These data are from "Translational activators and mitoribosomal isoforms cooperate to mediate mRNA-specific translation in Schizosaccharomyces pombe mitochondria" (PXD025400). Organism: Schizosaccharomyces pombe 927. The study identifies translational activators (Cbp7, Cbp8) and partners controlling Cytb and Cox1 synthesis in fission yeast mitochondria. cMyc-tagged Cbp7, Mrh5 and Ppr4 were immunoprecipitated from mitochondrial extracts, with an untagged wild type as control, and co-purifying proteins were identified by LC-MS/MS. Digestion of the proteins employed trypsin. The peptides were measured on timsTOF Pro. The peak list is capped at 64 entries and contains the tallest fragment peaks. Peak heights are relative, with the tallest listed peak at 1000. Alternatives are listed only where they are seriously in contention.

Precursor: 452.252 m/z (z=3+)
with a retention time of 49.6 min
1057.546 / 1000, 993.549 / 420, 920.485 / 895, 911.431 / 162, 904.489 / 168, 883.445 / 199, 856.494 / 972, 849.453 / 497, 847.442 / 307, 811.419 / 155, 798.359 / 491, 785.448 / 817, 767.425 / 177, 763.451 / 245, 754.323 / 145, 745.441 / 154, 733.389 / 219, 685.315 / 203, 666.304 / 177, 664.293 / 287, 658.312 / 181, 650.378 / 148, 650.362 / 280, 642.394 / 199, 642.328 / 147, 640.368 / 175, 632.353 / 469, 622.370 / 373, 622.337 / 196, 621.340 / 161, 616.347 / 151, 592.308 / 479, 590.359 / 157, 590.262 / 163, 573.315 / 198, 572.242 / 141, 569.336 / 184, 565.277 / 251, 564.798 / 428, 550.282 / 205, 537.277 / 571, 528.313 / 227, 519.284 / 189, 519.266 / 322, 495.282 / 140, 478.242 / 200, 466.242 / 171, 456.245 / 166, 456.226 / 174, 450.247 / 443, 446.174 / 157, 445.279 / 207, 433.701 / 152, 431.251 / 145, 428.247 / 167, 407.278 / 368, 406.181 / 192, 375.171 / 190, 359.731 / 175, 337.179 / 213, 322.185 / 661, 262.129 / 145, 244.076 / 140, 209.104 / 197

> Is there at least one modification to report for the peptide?
Yes, specifically oxidation on M9.

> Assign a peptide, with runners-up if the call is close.
LIAHAGSLM[+15.9949]NLAK
P(correct): 99%

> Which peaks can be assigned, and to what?
375.171 → int. LM[+15.9949]N
428.247 → y4-NH3
445.279 → y4
528.313 → y5-CH4SO
564.798 → y11++
592.308 → y5
621.340 → y12++
622.370 → a7
632.353 → b7-H2O
650.362 → b7
745.441 → b8-H2O
763.451 → b8
849.453 → y8
856.494 → y9-CH4SO
920.485 → y9
993.549 → y10-CH4SO
1057.546 → y10

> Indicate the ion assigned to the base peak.
m/z 1057.546 is assigned as y10, that is, the last 10 residues (HAGSLMNLAK), charge 1+.

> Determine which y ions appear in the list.
y4, y5, y8, y9, y10, y11 and y12.